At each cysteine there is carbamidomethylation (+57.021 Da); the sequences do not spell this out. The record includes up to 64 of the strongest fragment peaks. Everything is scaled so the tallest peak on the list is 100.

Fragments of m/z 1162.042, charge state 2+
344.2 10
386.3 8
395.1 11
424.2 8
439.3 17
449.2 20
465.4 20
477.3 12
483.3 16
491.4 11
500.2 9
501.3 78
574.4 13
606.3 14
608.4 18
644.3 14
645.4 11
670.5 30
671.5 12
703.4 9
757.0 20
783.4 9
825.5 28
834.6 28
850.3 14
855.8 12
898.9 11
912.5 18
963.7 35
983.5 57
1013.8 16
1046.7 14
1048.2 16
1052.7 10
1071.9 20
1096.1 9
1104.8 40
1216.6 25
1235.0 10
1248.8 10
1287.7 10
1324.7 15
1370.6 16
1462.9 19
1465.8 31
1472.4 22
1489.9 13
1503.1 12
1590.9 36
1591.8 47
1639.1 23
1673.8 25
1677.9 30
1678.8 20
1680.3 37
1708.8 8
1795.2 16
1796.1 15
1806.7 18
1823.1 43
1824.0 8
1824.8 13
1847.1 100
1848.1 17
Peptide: DSHHPASSFNVYFYGIPQ[Deamidated]GAK, 40%
Identified fragments:
344.2 10 n/a
386.3 8 y4-H2O
395.1 11 n/a
424.2 8 n/a
439.3 17 n/a
449.2 20 a4
465.4 20 n/a
477.3 12 b4
483.3 16 y5-H2O
491.4 11 n/a
500.2 9 n/a
501.3 78 y5
574.4 13 b5
606.3 14 n/a
608.4 18 n/a
644.3 14 n/a
645.4 11 n/a
670.5 30 n/a
671.5 12 n/a
703.4 9 n/a
757.0 20 n/a
783.4 9 n/a
825.5 28 n/a
834.6 28 y8
850.3 14 n/a
855.8 12 n/a
898.9 11 n/a
912.5 18 n/a
963.7 35 y9-H2O
983.5 57 y18-H2O^2
1013.8 16 n/a
1046.7 14 n/a
1048.2 16 n/a
1052.7 10 n/a
1071.9 20 n/a
1096.1 9 n/a
1104.8 40 y20^2
1216.6 25 n/a
1235.0 10 n/a
1248.8 10 n/a
1287.7 10 n/a
1324.7 15 b12-H2O
1370.6 16 n/a
1462.9 19 n/a
1465.8 31 n/a
1472.4 22 n/a
1489.9 13 b13
1503.1 12 n/a
1590.9 36 n/a
1591.8 47 y14
1639.1 23 n/a
1673.8 25 n/a
1677.9 30 n/a
1678.8 20 n/a
1680.3 37 n/a
1708.8 8 n/a
1795.2 16 n/a
1796.1 15 n/a
1806.7 18 n/a
1823.1 43 b16
1824.0 8 b16 M+1
1824.8 13 n/a
1847.1 100 y17
1848.1 17 y17 M+1

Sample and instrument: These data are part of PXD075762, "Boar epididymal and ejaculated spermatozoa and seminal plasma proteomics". The sample material stems from Sus scrofa domesticus. Recorded for this sample: strain: Pietrain; material: ejaculated spermatozoa; health: mature fertile; fraction: gel band 16; extract: SDS extraction, SDS-PAGE in-gel tryptic digest. Protease used: trypsin. Measured on LTQ Orbitrap Velos (CID). MS2 resolution: low (0.5 m/z tolerance).